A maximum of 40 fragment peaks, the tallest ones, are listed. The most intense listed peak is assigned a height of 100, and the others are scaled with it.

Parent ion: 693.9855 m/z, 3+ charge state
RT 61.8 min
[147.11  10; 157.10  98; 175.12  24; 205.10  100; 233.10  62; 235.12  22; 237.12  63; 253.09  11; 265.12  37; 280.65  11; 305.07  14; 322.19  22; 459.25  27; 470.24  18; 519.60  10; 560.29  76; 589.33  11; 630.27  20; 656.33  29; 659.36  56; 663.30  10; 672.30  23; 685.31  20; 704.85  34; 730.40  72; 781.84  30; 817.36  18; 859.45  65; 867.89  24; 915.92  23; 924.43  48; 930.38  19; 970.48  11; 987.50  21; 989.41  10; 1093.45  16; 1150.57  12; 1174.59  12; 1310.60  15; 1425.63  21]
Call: TMLTAHDC[+57.0215]YQEAVTHFR
Match probability: 0.99
Theoretical neutral mass: 2078.9302 Da; Error: +2.1 ppm; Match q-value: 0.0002; Source protein: Legumain (Lgmn, O89017); Protein positions: 373-389
Identified fragments: [(175.12, "y1"), (205.10, "a2"), (233.10, "b2"), (253.09, "internal-HD"), (280.65, "y4 2+"), (322.19, "y2"), (459.25, "y3"), (560.29, "y4"), (659.36, "y5"), (730.40, "y6"), (781.84, "y12 2+"), (817.36, "y13 2+"), (859.45, "y7"), (867.89, "y14 2+"), (915.92, "y15-NH3 2+"), (924.43, "y15 2+"), (930.38, "b8"), (970.48, "y8-NH3"), (987.50, "y8"), (1093.45, "b9"), (1150.57, "y9"), (1310.60, "y10"), (1425.63, "y11")]

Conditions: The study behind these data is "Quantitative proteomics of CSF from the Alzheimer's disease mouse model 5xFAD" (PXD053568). The sample was taken from Mus musculus. Experimental condition: material: cerebrospinal fluid. The proteins underwent trypsin digestion. Spectra were acquired by HCD fragmentation; the instrument was Q Exactive HF.